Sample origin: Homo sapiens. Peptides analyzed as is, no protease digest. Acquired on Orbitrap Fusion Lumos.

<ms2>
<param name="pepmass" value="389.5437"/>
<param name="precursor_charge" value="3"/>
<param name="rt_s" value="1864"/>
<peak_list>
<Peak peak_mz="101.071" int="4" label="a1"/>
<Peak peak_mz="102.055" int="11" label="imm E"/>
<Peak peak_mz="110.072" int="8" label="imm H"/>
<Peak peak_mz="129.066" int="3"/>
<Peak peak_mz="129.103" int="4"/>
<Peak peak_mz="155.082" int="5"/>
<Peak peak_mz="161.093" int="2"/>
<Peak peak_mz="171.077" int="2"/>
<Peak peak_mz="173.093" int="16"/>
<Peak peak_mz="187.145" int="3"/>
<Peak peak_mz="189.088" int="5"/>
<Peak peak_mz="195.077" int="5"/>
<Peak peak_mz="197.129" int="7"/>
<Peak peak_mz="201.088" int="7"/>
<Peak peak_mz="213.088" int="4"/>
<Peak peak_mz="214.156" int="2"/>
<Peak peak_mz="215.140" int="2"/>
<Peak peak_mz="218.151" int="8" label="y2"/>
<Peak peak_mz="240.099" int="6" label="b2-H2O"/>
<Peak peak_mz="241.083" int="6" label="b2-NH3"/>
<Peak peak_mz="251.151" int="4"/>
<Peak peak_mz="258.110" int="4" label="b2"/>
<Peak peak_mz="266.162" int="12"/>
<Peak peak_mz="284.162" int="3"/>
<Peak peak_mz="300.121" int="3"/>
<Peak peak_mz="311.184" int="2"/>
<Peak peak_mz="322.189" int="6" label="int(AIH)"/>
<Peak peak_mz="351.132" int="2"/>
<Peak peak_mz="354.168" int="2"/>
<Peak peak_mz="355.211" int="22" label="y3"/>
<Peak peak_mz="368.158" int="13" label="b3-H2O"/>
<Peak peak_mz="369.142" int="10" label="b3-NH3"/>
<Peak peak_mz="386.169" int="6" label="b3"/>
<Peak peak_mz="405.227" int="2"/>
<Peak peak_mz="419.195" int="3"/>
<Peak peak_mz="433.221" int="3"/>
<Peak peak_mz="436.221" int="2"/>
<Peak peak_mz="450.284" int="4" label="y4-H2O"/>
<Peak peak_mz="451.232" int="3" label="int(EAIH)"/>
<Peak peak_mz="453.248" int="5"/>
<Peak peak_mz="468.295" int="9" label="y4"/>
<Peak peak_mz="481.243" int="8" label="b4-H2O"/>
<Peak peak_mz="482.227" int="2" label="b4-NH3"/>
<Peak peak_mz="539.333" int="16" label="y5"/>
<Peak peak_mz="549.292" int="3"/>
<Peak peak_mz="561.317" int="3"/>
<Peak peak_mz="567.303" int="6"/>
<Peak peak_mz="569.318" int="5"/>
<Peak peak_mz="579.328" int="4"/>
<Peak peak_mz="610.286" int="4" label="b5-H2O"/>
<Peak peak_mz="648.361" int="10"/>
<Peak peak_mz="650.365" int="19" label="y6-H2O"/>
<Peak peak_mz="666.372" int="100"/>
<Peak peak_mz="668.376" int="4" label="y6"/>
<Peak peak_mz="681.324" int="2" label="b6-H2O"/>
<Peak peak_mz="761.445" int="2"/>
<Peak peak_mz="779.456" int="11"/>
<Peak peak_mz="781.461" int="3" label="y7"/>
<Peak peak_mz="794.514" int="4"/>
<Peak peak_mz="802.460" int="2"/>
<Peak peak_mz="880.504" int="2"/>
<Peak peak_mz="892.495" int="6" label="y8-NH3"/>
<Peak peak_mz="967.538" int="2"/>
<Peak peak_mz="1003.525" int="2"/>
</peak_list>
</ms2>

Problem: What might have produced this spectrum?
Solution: QEQIEAIHKA (confidence 0.99)
Probable second peptide in the scan: AESTLPGRHTV (3+), giving 201.088 b2 | 569.318 y5 | 666.372 y6 | 779.456 y7 | 880.504 y8 | 967.538 y9